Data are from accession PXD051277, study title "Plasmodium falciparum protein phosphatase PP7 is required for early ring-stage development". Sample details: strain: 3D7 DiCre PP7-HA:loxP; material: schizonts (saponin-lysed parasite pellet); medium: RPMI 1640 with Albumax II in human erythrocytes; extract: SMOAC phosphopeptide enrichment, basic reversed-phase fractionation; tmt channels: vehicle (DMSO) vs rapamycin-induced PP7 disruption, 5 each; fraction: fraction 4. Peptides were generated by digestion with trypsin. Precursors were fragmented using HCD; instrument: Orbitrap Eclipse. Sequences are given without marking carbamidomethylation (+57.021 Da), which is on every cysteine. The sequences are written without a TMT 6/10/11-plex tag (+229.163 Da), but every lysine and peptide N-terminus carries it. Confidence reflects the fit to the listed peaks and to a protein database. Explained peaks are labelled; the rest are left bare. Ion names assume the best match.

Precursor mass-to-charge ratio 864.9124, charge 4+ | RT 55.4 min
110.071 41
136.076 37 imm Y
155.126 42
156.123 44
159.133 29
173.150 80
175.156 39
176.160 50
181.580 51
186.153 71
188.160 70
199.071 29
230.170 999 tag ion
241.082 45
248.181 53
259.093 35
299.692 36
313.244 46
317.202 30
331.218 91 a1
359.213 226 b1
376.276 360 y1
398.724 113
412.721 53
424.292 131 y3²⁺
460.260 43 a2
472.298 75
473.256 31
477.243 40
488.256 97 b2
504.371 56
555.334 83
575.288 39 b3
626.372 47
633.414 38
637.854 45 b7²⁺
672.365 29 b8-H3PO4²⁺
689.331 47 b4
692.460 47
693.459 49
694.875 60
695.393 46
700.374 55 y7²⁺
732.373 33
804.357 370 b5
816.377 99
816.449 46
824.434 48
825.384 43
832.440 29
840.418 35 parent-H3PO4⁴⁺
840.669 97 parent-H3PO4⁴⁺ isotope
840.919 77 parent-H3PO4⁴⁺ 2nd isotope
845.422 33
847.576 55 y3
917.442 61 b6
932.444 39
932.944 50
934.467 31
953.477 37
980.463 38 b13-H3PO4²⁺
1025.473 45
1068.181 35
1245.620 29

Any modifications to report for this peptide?
The answer is yes: phosphorylation on S8.

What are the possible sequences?
EESNDIKS[+79.9663]EEENDYNCDNKK
P(correct): 99%